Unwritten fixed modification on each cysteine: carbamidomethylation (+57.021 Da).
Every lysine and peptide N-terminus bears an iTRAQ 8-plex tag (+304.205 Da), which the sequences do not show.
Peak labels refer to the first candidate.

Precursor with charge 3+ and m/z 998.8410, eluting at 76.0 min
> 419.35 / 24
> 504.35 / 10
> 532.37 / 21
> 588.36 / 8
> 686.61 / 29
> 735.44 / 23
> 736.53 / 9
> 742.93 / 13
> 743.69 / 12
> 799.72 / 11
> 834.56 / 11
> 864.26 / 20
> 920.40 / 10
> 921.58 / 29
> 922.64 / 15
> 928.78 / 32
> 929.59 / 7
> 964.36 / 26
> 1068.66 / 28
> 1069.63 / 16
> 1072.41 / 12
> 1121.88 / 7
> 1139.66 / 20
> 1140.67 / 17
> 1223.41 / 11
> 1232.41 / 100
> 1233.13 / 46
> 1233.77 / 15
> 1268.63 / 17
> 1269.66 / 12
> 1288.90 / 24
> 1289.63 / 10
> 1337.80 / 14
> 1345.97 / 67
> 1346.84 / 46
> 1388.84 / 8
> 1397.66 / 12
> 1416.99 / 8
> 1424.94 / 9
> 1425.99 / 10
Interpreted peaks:
1232.41: y21^2
1345.97: b21^2
928.78: b13^2
686.61: b9^2
921.58: y8
1068.66: y9
964.36: b14^2
1288.90: y22^2
419.35: b1
735.44: y6
532.37: b2
864.26: b12^2
1139.66: y10
1268.63: y11
1140.67: y10 iso1
1069.63: y9 iso1
922.64: y8 iso1
742.93: b10^2
1397.66: y12
1269.66: y11 iso1
834.56: y7
799.72: b11^2
504.35: a2
736.53: y6 iso1
588.36: y5
1121.88: b17-H2O^2
Proposed peptide: NLPQYVSNELLEEAFSVFGQVER with a sodium ion in place of a proton (+21.982 Da) (unlocalised) (strong)
Protein: Non-POU domain-containing octamer-binding protein (Nono, Q5FVM4) | Protein positions: 159-181

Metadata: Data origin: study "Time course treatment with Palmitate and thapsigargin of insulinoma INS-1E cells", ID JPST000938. Sample: Rattus rattus. Experimental condition: material: INS-1E insulinoma cells; strain: INS-1E. Enzyme used for proteolysis: trypsin. Spectra were recorded on LTQ Orbitrap Velos using CID fragmentation. Fragment tolerance: 0.5 m/z.